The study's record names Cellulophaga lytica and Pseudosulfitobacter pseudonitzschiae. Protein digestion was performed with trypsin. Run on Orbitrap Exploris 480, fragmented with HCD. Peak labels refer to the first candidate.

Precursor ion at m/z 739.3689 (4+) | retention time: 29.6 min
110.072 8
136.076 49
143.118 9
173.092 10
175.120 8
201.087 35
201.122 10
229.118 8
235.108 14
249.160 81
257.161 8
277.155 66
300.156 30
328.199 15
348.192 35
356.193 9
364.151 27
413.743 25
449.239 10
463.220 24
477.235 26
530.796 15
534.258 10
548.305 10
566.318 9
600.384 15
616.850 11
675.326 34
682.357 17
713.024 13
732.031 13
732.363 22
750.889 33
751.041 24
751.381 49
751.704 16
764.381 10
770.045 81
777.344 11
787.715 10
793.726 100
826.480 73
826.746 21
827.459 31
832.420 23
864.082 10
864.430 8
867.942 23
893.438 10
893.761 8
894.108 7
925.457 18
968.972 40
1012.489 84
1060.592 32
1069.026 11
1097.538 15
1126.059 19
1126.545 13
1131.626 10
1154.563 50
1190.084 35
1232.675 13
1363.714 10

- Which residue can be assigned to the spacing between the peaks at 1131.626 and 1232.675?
  The spacing comes out at 101.049. That corresponds to threonine (T), residue mass 101.048.

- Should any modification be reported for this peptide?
  Nope.

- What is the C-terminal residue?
  R, arginine.

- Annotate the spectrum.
  175.120  y1 +R
600.384  y6
826.480  y8 +PE
413.743  y8++
1060.592  y10 +PH
530.796  y10++
1131.626  y11 +A
566.318  y11++
1232.675  y12 +T
616.850  y12++
1363.714  y13 +M
682.357  y13++
750.889  y14++ +H
832.420  y15++ +Y
867.942  y16++ +A
925.457  y17++ +D
968.972  y18++ +S
1012.489  y19++ +S
675.326  y19+++
1069.026  y20++ +L
713.024  y20+++
1097.538  y21++ +G
732.031  y21+++
1126.059  y22++ +G
751.041  y22+++
1154.563  y23++ +G
770.045  y23+++
1190.084  y24++ +A
793.726  y24+++
826.746  y25+++ +V
893.438  y27+++ +AE
277.155  b2 +IY
348.192  b3 +A
477.235  b4 +E
257.161  y2-NH3
249.160  a2
449.239  a4
173.092  int TA
201.087  int AE
201.122  int LS
229.118  int EV
235.108  int YA
300.156  int AEV
364.151  int YAE
463.220  int YAEV
110.072  imm(H)
136.076  imm(Y)
732.363  y21+++ isotope
751.381  y22+++ isotope

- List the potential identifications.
  IYAEVAGGGLSSDAYHMTAPHPEGIGVVR - 0.99

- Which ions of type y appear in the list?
  y1, y6, y8, y10, y11, y12, y13, y14, y15, y16, y17, y18, y19, y20, y21, y22, y23, y24, y25 and y27.